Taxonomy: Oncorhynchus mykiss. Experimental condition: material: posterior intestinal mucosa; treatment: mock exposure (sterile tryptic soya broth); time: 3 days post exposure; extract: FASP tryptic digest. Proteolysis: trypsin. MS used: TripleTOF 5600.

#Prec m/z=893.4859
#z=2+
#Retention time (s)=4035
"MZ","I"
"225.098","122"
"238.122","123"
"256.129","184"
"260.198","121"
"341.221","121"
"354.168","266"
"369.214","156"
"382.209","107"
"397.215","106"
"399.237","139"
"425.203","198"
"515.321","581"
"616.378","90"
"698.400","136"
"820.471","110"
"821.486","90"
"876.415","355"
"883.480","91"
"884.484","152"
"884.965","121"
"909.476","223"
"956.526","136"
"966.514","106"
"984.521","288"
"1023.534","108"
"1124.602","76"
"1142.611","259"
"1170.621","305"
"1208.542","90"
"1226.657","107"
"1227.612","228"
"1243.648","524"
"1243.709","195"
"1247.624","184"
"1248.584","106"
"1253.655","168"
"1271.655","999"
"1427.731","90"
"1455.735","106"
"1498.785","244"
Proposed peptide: RLEWIAGGTWTPSALK [99%]
PTMs: none
Molecular formula: C83H128N22O22
Monoisotopic mass: 1784.9574 Da
Precursor error: -0.1 ppm
Cleavages seen: 8 of 15
Observed mass: 1784.957 Da
Order not fixed by the main ion series: R1-E3, W4-I5, A6-G8, P12-S13, L15-K16
Fragment annotation: 260.198 -> y2, 515.321 -> y5, 399.237 -> b3, 698.400 -> b5, 883.480 -> b8, 984.521 -> b9, 1170.621 -> b10, 1271.655 -> b11, 1455.735 -> b13, 1498.785 -> y14-H2O, 382.209 -> b3-NH3, 966.514 -> b9-H2O, 1253.655 -> b11-H2O, 1142.611 -> a10, 884.484 -> precursor-H2O 2+, 884.965 -> precursor-NH3 2+, 238.122 -> int. PSA-H2O, 256.129 -> int. PSA, 369.214 -> int. PSAL